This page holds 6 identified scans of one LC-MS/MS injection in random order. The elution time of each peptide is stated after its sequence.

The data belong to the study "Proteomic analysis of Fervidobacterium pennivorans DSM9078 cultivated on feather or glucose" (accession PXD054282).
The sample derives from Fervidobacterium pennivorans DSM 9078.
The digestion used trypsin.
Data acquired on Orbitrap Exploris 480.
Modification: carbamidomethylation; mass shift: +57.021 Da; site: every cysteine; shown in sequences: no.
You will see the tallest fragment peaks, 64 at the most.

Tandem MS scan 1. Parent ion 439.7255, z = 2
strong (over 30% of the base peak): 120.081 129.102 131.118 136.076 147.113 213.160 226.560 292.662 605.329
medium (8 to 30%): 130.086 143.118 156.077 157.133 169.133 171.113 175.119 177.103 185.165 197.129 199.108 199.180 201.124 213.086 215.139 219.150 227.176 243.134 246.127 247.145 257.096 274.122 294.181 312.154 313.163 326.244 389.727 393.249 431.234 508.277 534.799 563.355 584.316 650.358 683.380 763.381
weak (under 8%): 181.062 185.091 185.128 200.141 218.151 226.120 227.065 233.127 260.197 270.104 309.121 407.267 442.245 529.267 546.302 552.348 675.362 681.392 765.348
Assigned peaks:
m/z 120.081: immonium F
m/z 129.102: y1-H2O+
m/z 130.086: y1-NH3+
m/z 147.113: y1+
m/z 246.127: a2+
m/z 274.122: b2+
m/z 294.181: y2+
m/z 312.154: PDV internal
m/z 393.249: y3+
m/z 508.277: y4+
m/z 605.329: y5+
Candidate sequences:
1. LCPDVFK - secure, 99%
Recorded at 46.8 min

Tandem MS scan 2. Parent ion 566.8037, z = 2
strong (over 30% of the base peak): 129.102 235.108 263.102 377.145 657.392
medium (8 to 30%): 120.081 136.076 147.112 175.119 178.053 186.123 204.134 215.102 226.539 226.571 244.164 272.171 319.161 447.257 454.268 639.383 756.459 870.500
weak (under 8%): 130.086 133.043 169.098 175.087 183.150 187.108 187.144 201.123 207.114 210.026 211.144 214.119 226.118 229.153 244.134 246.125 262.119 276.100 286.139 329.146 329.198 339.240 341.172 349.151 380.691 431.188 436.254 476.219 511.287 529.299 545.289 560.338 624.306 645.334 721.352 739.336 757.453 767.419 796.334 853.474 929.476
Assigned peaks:
m/z 120.081: immonium F
m/z 129.102: y1-H2O+
m/z 130.086: y1-NH3+
m/z 147.112: y1+
m/z 183.150: PL-CO internal
m/z 186.123: y2-H2O+
m/z 187.108: y2-NH3+
m/z 204.134: y2+
m/z 211.144: PL internal
m/z 214.119: NV internal
m/z 235.108: a2+
m/z 262.119: FN internal
m/z 263.102: b2+
m/z 319.161: y3+
m/z 329.198: y6++
m/z 339.240: PLK internal
m/z 349.151: a3+
m/z 377.145: b3+
m/z 447.257: y4+
m/z 454.268: PLKD internal
m/z 476.219: b4+
m/z 511.287: PLKDG internal
m/z 560.338: y5+
m/z 639.383: y6-H2O+
m/z 657.392: y6+
m/z 756.459: y7+
m/z 853.474: y8-NH3+
m/z 870.500: y8+
m/z 929.476: b8+
Candidate sequences:
1. DFNVPLKDGK - secure, 99%
Recorded at 47.8 min

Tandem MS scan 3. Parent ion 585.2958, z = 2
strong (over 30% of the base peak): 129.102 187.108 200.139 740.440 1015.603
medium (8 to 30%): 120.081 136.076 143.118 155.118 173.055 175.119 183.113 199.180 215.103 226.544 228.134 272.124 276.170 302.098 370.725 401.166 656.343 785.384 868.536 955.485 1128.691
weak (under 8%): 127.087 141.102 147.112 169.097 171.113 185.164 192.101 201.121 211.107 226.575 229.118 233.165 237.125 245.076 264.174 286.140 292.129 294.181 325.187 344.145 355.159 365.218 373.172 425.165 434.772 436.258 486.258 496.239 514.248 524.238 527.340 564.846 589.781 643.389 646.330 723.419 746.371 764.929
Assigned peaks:
m/z 120.081: immonium F
m/z 129.102: y1-H2O+
m/z 136.076: immonium Y
m/z 147.112: y1+
m/z 187.108: a2+
m/z 215.103: b2+
m/z 272.124: b3+
m/z 276.170: y2-H2O+
m/z 292.129: GYA internal
m/z 294.181: y2+
m/z 365.218: y3+
m/z 436.258: y4+
m/z 486.258: a5+
m/z 496.239: b5-H2O+
m/z 514.248: b5+
m/z 656.343: y6+
m/z 785.384: y7+
m/z 955.485: y9+
Candidate sequences:
1. DVGLEGYAAFK - secure, 99%
Recorded at 70.7 min

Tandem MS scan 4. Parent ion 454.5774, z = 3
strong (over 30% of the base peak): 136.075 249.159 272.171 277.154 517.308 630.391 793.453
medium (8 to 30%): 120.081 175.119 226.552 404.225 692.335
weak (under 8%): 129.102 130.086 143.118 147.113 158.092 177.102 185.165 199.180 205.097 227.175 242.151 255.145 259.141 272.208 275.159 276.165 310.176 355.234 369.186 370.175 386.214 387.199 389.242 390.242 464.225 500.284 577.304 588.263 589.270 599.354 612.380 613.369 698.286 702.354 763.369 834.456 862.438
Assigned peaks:
m/z 136.075: immonium Y
m/z 158.092: y1-NH3+
m/z 175.119: y1+
m/z 255.145: y2-NH3+
m/z 272.171: y2+
m/z 369.186: y3-H2O+
m/z 370.175: y3-NH3+
m/z 387.199: y3+
m/z 464.225: b4+
m/z 500.284: y4+
m/z 577.304: b5+
m/z 599.354: y5+
m/z 692.335: b6+
m/z 763.369: b7+
m/z 862.438: b8+
Candidate sequences:
1. SRGYIDAVIDPR - secure, 99%
Recorded at 52.0 min

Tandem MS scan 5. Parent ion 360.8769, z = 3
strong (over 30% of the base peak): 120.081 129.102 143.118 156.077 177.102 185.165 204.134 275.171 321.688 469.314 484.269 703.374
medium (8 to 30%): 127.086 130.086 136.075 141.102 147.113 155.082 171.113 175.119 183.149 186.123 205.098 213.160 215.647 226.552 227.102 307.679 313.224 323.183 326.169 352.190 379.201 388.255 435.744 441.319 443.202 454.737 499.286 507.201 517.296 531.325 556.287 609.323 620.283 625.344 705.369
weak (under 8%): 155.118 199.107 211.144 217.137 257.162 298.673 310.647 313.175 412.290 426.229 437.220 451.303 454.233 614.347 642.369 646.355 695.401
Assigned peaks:
m/z 175.119: y1+
m/z 183.149: a2+
m/z 211.144: b2+
m/z 215.647: y3++
m/z 257.162: y2-NH3+
m/z 313.175: y5-NH3++
m/z 321.688: y5++
m/z 323.183: y8+++
m/z 326.169: PID internal
m/z 379.201: y6++
m/z 435.744: y7++
m/z 484.269: y8++
m/z 625.344: y5-NH3+
m/z 642.369: y5+
Candidate sequences:
1. IPIDPDRVR - secure, 99%
Recorded at 31.6 min

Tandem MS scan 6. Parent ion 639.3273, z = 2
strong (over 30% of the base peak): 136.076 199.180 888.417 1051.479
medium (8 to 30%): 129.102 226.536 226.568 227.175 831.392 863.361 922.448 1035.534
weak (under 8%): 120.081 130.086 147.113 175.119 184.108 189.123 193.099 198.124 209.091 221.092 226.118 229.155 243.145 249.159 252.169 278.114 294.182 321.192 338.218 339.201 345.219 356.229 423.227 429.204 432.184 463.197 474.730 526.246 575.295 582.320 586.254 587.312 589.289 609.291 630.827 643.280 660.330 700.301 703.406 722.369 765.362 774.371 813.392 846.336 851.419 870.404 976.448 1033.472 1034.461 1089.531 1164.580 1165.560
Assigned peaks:
m/z 136.076: immonium Y
m/z 189.123: y2+
m/z 193.099: YG-CO internal
m/z 199.180: a2+
m/z 221.092: YG internal
m/z 227.175: b2+
m/z 278.114: YGG internal
m/z 526.246: y10++
m/z 589.289: y5+
m/z 660.330: y6+
m/z 774.371: y7+
m/z 813.392: y8-H2O+
m/z 831.392: y8+
m/z 870.404: y9-H2O+
m/z 888.417: y9+
m/z 1033.472: y10-H2O+
m/z 1034.461: y10-NH3+
m/z 1051.479: y10+
m/z 1089.531: b10+
Candidate sequences:
1. LIYGGNAREDLG - secure, 99%
Recorded at 46.3 min